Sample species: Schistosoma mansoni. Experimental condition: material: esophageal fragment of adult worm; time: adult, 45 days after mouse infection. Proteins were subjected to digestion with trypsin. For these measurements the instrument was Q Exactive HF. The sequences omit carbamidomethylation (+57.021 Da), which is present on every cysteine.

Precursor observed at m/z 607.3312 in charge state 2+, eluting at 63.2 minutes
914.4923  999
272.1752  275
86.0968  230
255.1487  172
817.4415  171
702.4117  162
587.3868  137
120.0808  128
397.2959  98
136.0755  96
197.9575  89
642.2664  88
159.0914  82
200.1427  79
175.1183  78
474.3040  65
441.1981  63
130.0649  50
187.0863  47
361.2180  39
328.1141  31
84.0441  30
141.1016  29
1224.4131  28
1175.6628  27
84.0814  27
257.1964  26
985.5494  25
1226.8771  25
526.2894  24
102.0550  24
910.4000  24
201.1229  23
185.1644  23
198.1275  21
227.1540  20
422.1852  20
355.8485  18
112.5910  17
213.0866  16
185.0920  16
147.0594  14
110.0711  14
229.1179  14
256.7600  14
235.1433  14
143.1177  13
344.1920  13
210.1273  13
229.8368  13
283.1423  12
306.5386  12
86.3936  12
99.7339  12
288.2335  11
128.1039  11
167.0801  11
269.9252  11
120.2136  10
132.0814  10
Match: WIPDDLIVSR
Conf.: very strong, 99%
Elemental formula: C56H88N14O16
Monoisotopic mass: 1212.6503 Da
Precursor error: -2.0 ppm
Share of listed intensity explained: 62%
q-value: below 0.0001
Protein: Cytochrome c oxidase assembly protein COX15-like protein (A0A5K4FC44)
Residues: 294-303
Organism: Schistosoma mansoni
Neutral mass: 1212.648 Da
Ions assigned: {"914.49": "y8", "272.18": "a2", "86.10": "imm L/I", "817.44": "y7", "702.41": "y6", "587.39": "y5", "159.09": "imm W", "175.12": "y1", "474.30": "y4", "441.20": "internal IPDD", "361.22": "y3", "328.11": "internal PDD", "201.12": "internal DL-CO", "213.09": "internal PD", "185.09": "internal PD-CO", "229.12": "internal DL", "344.19": "y3-NH3"}